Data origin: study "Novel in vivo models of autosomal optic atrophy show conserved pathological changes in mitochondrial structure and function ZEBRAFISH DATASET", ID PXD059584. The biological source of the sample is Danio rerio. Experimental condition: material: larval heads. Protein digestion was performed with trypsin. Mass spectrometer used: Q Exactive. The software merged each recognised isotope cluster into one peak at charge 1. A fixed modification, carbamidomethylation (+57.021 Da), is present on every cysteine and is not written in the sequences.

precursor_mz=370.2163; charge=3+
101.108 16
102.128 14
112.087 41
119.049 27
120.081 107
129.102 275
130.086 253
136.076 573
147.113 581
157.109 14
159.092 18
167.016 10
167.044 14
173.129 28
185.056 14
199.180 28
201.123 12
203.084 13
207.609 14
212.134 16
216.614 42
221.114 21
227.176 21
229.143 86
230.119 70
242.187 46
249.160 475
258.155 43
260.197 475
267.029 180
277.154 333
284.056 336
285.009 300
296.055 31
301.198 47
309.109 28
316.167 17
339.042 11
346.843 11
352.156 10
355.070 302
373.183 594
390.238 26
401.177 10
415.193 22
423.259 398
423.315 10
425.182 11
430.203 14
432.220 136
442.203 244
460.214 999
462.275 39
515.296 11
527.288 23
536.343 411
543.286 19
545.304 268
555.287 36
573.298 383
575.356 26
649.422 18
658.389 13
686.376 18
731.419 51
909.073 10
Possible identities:
1) RTDSLLYLK, high
Mods: none
Elemental formula: C50H85N13O15
Intensity explained: 77%
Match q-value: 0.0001
Order not shown by the fragments: R1-T2
Fragment assignments:
- b4, 460.214
- b3, 373.183
- y1, 147.113
- immonium Y, 136.076
- internal-LY-CO, 249.160
- y2, 260.197
- y4, 536.343
- y3, 423.259
- b5, 573.298
- internal-LY, 277.154
- y1-H2O, 129.102
- a5, 545.304
- y1-NH3, 130.086
- b4-H2O, 442.203
- a4, 432.220
- y2-H2O, 242.187
- b2, 258.155
- immonium R-NH3, 112.087
- b5-H2O, 555.287
- internal-LL-CO, 199.180
- internal-SL-CO, 173.129
- internal-LLY, 390.238
- internal-LL, 227.176
- b6, 686.376
- y5, 649.422
- y3++, 212.134
- immonium K, 101.108
- a6, 658.389
- internal-SL, 201.123